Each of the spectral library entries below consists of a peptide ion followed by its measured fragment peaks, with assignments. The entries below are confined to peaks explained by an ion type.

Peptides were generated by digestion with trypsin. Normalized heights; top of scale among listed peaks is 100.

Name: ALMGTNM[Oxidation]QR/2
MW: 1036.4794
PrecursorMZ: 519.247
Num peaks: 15
86.097 48 Imm-L/I
104.053 33 Imm-M
157.134 100 a2
175.119 5 y1
185.129 34 b2
303.178 3 y2
352.660 3 y6-H2O^2
564.255 7 y4
658.325 36 y6-CH4SO
665.308 5 y5
704.317 3 y6-H2O
722.328 58 y6
789.368 17 y7-CH4SO
835.358 9 y7-H2O
853.359 9 y7
Reliability: 0.99